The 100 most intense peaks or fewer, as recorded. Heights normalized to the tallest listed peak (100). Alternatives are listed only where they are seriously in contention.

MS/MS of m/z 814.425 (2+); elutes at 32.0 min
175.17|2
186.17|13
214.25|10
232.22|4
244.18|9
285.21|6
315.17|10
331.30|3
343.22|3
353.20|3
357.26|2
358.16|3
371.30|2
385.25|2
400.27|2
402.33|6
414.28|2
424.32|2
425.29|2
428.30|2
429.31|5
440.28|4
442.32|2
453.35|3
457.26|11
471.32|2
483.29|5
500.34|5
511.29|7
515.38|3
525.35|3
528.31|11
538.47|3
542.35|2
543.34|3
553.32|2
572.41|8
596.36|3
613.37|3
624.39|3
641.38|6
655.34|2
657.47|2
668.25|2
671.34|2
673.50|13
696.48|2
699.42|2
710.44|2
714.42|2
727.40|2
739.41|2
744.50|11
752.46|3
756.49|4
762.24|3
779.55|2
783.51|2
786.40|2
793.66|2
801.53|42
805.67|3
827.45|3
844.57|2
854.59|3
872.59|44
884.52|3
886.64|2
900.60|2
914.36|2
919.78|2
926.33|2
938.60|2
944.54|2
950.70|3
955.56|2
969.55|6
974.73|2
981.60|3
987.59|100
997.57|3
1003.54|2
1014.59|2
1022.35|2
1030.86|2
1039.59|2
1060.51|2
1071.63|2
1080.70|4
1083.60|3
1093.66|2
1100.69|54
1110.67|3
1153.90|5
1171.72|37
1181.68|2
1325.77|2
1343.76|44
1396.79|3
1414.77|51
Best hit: NVAD(cam)AIDAGATGLAVGR
Confidence: 90%
Close rivals: none close
Formula: C67H114N22O25; Intensity explained: 77%; Backbone bonds with an ion: 15 of 16; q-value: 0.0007
Marked peaks:
m/z 175.17: y1+
m/z 186.17: a2+
m/z 214.25: b2+
m/z 232.22: y2+
m/z 285.21: b3+
m/z 331.30: y3+
m/z 385.25: y4-NH3+
m/z 402.33: y4+
m/z 429.31: a4+
m/z 440.28: b4-NH3+
m/z 457.26: b4+
m/z 500.34: a5+
m/z 511.29: b5-NH3+
m/z 515.38: y5+
m/z 528.31: b5+
m/z 572.41: y6+
m/z 613.37: a6+
m/z 624.39: b6-NH3+
m/z 641.38: b6+
m/z 673.50: y7+
m/z 739.41: b7-NH3+
m/z 744.50: y8+
m/z 756.49: b7+
m/z 783.51: y9-H2O+
m/z 801.53: y9+
m/z 827.45: b8+
m/z 854.59: y10-H2O+
m/z 872.59: y10+
m/z 884.52: b9+
m/z 955.56: b10+
m/z 969.55: y11-H2O+
m/z 987.59: y11+
m/z 1039.59: b11-NH3+
m/z 1083.60: y12-NH3+
m/z 1100.69: y12+
m/z 1171.72: y13+
m/z 1325.77: y14-H2O+
m/z 1343.76: y14+
m/z 1414.77: y15+

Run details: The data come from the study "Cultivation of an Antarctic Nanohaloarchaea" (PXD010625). Conditions of this sample: run type: fraction series; organism: Candidatus Nanohaloarchaeum antarcticus with Halorubrum lacusprofundi (enrichment co-culture); material: cells (whole cell protein extract); extract: SDS-PAGE gel slice, in-gel trypsin digest; fraction: gel slice below 52 kDa. The protease here was trypsin. Instrument of acquisition: Orbitrap Fusion Lumos. Fragments were measured at unit resolution, so match them within 0.5 m/z.